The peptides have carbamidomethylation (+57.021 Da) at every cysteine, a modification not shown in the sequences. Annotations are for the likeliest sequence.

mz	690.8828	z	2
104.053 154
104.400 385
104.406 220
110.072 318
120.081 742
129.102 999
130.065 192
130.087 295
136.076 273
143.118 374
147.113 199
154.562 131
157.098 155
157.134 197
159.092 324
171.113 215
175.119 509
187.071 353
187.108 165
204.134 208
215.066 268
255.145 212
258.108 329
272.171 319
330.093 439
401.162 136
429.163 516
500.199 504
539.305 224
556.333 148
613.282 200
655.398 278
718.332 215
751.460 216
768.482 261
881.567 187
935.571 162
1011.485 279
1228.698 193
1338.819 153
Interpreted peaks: y(1) +R (175.119); y(2) +P (272.171); y(5) +GAR (556.333); y(6) +V (655.398); y(7) +L (768.482); y(8) +L (881.567); b(2) +(fo)-DA (215.066); b(3) +D (330.093); b(4) +V (429.163); b(5) +A (500.199); b(6) +L (613.282); y(2)-NH3 (255.145); y(5)-NH3 (539.305); y(7)-NH3 (751.460); y(9)-NH3 (935.571); a(2) (187.071); int. VG-CO (129.102); int. VA-CO (143.118); int. VG (157.098); int. VA (171.113)
Possible peptides:
1. (fo)-DADVALLVGARPR (prob. 90%)
Modified residues: formylation on the N-terminus; Chemical formula: C59H101N19O19; Intensity explained: 56%; Cleavages seen: 9 of 12; Protein: Malate dehydrogenase (mdh, Q7WD94); Observed mass: 1379.751 Da; Order not fixed by the main ion series: D1-A2, G9-R11

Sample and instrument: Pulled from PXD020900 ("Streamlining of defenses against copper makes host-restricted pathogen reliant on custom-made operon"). Biological source: Bordetella bronchiseptica. Experimental condition: material: cells; medium: Stainer-Scholte medium. enzyme=trypsin. MS/MS acquired on Q Exactive.